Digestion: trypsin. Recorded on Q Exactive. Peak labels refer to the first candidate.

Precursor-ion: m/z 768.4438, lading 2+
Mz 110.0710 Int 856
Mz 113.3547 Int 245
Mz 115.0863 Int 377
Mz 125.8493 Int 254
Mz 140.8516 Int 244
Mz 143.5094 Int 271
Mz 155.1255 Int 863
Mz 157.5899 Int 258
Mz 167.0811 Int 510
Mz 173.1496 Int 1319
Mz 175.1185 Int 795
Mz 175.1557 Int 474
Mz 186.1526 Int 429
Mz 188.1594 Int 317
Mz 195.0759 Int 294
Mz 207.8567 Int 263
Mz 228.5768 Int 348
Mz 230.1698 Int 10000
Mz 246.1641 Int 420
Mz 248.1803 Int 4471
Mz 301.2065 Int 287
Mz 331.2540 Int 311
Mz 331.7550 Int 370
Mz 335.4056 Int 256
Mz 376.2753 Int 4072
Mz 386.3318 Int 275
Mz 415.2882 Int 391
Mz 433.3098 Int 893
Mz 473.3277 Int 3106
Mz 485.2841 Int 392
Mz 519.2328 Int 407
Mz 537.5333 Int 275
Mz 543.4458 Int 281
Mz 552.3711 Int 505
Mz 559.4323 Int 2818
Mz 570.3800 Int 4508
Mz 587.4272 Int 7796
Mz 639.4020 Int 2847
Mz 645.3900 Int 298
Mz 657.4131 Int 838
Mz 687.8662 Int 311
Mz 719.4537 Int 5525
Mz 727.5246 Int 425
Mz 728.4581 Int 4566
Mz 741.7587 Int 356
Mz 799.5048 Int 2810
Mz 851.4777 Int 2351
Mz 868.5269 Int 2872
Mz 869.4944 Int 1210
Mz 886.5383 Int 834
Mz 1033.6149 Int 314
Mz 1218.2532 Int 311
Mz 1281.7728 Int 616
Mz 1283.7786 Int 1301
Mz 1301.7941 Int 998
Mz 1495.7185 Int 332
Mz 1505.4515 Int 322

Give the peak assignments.
376.2753 is y1+, 473.3277 is y2+, 570.3800 is y3+, 587.4272 is b1+, 799.5048 is b3+, 552.3711 is y3-H2O+, 639.4020 is y4-H3PO4+, 851.4777 is y6-H3PO4+, 868.5269 is b4-H3PO4+, 559.4323 is a1+, 719.4537 is parent-H3PO4++, 230.1698 is whole tag

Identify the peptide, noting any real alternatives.
(+229.16)-K(+229.16)PDS(+79.97)PPK(+229.16) (near certain, 99%)

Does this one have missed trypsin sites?
It has none.